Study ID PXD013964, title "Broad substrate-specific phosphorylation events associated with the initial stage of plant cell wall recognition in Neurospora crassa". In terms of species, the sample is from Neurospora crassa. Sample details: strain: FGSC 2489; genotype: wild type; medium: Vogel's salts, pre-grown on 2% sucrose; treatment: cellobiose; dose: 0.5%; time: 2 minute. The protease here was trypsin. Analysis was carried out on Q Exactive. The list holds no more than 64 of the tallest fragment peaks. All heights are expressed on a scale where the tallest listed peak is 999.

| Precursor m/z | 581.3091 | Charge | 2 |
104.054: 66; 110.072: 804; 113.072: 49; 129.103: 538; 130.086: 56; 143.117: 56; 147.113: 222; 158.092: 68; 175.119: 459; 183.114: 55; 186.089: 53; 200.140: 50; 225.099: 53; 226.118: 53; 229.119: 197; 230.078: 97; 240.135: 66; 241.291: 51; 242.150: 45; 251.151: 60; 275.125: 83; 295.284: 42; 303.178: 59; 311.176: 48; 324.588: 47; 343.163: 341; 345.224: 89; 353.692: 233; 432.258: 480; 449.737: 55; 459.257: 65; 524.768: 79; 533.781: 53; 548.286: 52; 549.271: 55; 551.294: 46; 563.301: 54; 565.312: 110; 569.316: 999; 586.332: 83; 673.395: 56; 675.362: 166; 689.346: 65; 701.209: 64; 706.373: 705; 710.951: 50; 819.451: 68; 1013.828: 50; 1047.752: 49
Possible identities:
- LDNLHHSGLR (near certain)
PTMs: none; Monoisotopic mass: 1160.6051 Da; Precursor error: -1.2 ppm; Explained intensity: 66%; Bond coverage: 8 of 9; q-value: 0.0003; Organism: Neurospora crassa; Precursor neutral mass: 1160.604 Da
Peak assignments: 569.316: y5 | 110.072: immonium H | 706.373: y6 | 432.258: y4 | 175.119: y1 | 343.163: b3 | 353.692: y6^2 | 229.119: b2 | 230.078: internal DN | 345.224: y3 | 275.125: internal HH | 524.768: y9^2 | 819.451: y7 | 158.092: y1-17 | 689.346: y6-17 | 251.151: internal LH | 225.099: internal HS